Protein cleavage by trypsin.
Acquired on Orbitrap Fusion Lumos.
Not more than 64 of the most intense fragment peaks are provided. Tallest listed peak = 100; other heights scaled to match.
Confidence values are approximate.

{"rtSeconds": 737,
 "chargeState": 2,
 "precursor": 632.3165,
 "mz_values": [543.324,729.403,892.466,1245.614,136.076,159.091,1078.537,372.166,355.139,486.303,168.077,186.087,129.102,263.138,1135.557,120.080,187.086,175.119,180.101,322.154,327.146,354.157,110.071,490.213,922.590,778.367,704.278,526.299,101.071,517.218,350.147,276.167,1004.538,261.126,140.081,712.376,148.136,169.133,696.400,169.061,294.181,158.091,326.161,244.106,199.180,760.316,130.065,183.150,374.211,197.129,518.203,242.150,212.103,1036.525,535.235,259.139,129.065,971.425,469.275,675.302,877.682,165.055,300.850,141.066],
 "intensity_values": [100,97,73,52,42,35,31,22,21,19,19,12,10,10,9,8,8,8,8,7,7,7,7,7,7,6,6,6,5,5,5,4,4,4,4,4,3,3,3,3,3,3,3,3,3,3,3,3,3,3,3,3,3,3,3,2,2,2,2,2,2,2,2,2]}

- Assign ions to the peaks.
  y5 at 543.324 | y6 at 729.403 | y7 at 892.466 | immonium Y at 136.076 | immonium W at 159.091 | y8 at 1078.537 | b3 at 372.166 | b3-NH3 at 355.139 | y4 at 486.303 | b2-H2O at 168.077 | b2 at 186.087 | y9 at 1135.557 | y1 at 175.119 | internal-WY-CO at 322.154 | b3-H2O at 354.157 | b5-NH3 at 704.278 | y5-NH3 at 526.299 | a1 at 101.071 | b4-H2O at 517.218 | internal-WY at 350.147 | y2 at 276.167 | y6-NH3 at 712.376 | b2-NH3 at 169.061 | a2 at 158.091 | internal-GW at 244.106 | b6-H2O at 760.316 | b4-NH3 at 518.203 | b4 at 535.235 | y2-NH3 at 259.139 | y4-NH3 at 469.275

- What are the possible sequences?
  {"QGWYWGPITR": "99%"}

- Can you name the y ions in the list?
  y1, y2, y4, y5, y6, y7, y8 and y9.

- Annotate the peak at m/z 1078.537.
  mz=1078.537; ion=y8; description=the last 8 residues (WYWGPITR), charge 1+